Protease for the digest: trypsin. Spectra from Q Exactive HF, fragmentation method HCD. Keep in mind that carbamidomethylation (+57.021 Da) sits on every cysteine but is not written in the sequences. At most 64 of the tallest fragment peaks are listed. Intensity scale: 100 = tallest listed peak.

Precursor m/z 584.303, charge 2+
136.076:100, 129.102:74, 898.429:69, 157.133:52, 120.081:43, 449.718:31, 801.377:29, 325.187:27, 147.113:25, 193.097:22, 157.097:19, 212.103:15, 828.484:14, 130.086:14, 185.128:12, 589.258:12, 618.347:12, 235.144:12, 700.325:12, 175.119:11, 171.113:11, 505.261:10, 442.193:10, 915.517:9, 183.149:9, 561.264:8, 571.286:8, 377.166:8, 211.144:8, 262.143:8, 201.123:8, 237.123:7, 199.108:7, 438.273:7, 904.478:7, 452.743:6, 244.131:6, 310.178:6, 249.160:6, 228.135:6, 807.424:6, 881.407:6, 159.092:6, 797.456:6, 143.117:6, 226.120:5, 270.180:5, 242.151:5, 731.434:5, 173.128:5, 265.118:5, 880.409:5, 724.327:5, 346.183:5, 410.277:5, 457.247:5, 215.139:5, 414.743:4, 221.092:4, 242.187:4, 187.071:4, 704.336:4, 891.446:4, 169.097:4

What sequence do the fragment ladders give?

The precursor's neutral mass is 1166.591 Da, given m/z 584.303 and charge 2+.

Stepping through the y ions from the C-terminus, beginning from water plus a proton (19.018):
y1 147.113: +128.095 = K
y2 310.178: +163.065 = Y
y3 457.247: +147.069 = F
y4 571.286: +114.039 = N
y5 700.325: +129.039 = E
y6 801.377: +101.052 = T
y7 898.429: +97.052 = P
Last y -> MH+ (whole peptide): 269.17 = a gap that may be L/I + R (this step gives no order)

Take a proton (1.007) as the start and read the b series from the N-terminus:
b? 157.097: +156.090 = a gap that may be R, or G + V (this step gives no order)
b? 270.180: +113.083 = L/I

Result: {156.090}LPTENFYK, incomplete where a mass is shown. I and L are not distinguished.

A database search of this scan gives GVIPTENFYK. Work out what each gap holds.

GV weighs 156.090, for the gap of 156.090.
The whole peptide comes to 1166.597 Da, against 1166.591 measured.

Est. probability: 99%
What each peak is: F immonium (120.081) | a2 (129.102) | y1-NH3 (130.086) | Y immonium (136.076) | y1 (147.113) | b2 (157.097) | int(PT-CO) (171.113) | int(IP-CO) (183.149) | int(PT) (199.108) | int(IP) (211.144) | a3 (242.187) | b3 (270.180) | y2 (310.178) | int(PTEN) (442.193) | y7^2 (449.718) | y3 (457.247) | y4 (571.286) | int(PTENF) (589.258) | y5 (700.325) | y6 (801.377) | y7-NH3 (881.407) | y7 (898.429)